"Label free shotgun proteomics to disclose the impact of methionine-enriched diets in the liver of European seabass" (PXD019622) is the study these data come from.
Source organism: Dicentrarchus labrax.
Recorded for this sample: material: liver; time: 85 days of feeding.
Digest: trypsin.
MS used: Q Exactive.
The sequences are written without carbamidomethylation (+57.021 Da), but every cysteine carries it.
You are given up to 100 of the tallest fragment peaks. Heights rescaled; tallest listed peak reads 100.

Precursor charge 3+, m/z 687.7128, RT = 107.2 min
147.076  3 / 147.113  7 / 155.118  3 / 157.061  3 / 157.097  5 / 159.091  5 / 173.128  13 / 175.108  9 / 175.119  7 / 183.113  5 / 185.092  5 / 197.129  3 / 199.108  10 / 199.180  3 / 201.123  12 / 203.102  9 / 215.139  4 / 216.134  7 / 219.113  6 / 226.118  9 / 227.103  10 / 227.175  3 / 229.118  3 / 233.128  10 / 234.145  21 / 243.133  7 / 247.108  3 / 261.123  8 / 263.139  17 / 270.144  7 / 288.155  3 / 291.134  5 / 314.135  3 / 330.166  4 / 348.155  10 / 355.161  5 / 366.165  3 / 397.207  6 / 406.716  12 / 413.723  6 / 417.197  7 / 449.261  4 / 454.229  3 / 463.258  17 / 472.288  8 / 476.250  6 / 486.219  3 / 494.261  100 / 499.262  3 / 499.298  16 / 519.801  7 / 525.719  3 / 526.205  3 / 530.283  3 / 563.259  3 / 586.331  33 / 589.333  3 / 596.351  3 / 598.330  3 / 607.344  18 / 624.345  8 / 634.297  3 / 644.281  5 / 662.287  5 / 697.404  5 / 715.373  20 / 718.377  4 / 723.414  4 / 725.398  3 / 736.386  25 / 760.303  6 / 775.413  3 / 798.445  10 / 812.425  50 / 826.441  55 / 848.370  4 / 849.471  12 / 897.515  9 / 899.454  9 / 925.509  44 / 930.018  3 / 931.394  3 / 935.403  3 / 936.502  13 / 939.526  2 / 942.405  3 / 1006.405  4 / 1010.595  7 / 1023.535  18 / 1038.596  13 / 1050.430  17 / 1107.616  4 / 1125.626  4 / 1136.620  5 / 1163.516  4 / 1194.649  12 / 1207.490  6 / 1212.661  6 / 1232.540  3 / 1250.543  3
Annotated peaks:
y1 147.113
y2 234.145
y3 397.207
y3^2 199.108
y4 494.261
y5 607.344
y6 736.386
y7 849.471
y8 936.502
y9 1023.535
y10 1136.620
y16^2 930.018
b2 203.102
b4 472.288
b6 697.404
b7 826.441
b7^2 413.723
b8 925.509
b8^2 463.258
b9 1038.596
b9^2 519.801
b10 1125.626
b11 1212.661
y2-H2O 216.134
y4-H2O 476.250
y5-H2O 589.333
y6-H2O 718.377
b2-H2O 185.092
b10-H2O 1107.616
b11-H2O 1194.649
a2 175.108
a7 798.445
a8 897.515
a9 1010.595
int. LS-CO 173.128
int. LS-H2O 183.113
int. TL-H2O 197.129
int. LS 201.123
int. TL 215.139
int. PQ 226.118
int. EV 229.118
int. PY-CO 233.128
int. IE 243.133
int. PY 261.123
int. LSS-H2O 270.144
int. LSS 288.155
int. SIE 330.166
int. PYS 348.155
int. PQE 355.161
int. SSIE 417.197
int. PQEV 454.229
Top hit: TTLRPQEVLSSIEIPYSK
Posterior probability: 75%
Alternative assignments: none found
Precursor neutral mass: 2060.117 Da